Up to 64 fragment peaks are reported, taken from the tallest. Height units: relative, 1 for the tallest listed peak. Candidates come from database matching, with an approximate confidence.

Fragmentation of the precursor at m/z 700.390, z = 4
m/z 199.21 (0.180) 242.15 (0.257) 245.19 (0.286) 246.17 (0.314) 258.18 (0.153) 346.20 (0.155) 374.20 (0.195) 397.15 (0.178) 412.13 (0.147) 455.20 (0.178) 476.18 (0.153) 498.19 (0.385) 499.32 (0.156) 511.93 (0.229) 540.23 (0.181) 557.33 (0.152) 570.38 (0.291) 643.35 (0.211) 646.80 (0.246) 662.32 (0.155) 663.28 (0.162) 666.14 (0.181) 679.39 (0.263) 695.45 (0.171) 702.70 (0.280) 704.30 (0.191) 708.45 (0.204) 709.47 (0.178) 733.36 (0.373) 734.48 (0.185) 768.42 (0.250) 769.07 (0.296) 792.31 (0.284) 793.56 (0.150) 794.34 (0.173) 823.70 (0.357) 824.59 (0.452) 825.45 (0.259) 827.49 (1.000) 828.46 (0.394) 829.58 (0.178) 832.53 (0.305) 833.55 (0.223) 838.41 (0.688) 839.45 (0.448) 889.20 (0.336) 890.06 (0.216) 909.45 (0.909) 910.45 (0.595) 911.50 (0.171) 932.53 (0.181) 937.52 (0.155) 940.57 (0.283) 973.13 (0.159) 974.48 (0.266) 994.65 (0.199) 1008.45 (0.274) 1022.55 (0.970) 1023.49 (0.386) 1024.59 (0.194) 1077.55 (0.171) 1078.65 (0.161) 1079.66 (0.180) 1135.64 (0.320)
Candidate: [Acetyl]-RWLPAGDALLQMITIHLPSPVTAQK
Certainty: 0.75
Assigned peaks: b1 (199.21) | y2-NH3 (258.18) | y3 (346.20) | b8^2 (455.20) | b3 (498.19) | b3 isotope (499.32) | b9^2 (511.93) | y6 (643.35) | a6 (695.45) | y14^2 (768.42) | y8 (827.49) | y8 isotope (828.46) | y15^2 (832.53) | b7 (838.41) | b7 isotope (839.45) | y16^2 (889.20) | b8 (909.45) | b8 isotope (910.45) | y9 (940.57) | b9 (1022.55) | b9 isotope (1023.49) | y10 (1077.55) | b10 (1135.64)

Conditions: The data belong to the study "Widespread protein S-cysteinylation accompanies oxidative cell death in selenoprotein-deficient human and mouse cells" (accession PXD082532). The study covers Homo sapiens and Mus musculus. Sample conditions: extract: in-gel tryptic digest. Proteolysis: trypsin. Instrument: Orbitrap Fusion Lumos; fragmentation: HCD. Fragments were measured at unit resolution, so match them within 0.5 m/z.